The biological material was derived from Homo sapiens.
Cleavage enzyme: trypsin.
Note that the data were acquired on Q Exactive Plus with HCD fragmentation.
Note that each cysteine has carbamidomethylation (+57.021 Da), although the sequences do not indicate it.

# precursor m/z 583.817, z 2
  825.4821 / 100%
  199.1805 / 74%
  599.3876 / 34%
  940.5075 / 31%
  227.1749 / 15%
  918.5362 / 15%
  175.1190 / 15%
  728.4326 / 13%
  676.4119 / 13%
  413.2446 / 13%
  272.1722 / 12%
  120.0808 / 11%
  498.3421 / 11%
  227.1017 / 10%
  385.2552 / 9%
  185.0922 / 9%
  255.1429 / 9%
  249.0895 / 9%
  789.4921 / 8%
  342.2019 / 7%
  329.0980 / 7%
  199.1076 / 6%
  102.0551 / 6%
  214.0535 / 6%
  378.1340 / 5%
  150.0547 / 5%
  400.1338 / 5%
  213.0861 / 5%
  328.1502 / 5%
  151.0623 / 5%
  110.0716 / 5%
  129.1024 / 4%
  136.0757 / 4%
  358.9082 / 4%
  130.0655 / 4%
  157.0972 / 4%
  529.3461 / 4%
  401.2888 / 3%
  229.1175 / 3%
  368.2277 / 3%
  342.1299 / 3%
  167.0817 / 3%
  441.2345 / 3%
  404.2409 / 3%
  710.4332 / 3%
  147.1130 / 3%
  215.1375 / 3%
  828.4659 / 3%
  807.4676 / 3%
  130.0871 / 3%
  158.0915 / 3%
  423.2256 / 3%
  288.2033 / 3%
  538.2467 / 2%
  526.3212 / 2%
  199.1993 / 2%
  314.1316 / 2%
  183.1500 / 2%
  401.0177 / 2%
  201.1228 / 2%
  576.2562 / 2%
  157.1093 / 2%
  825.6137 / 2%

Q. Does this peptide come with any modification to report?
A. Yes, record oxidation on M2.

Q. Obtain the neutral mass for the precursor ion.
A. The m/z less the proton mass (1.00728), all multiplied by 2, is 1165.619 Da.

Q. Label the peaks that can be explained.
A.
E immonium 102.0551
F immonium 120.0808
y1-H2O 157.1093
y1-NH3 158.0915
y1 175.1190
b2-CH4SO 185.0922
b2 249.0895
y2 288.2033
b3 378.1340
y3 401.2888
y4 529.3461
y5 676.4119
y6 789.4921
y7 918.5362

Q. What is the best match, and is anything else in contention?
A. TM(ox)EIFQLLR
Conf.: almost certain, 99%

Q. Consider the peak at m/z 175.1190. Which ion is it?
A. m/z 175.1190 is identified as y1, representing the last residue (R), charge 1+.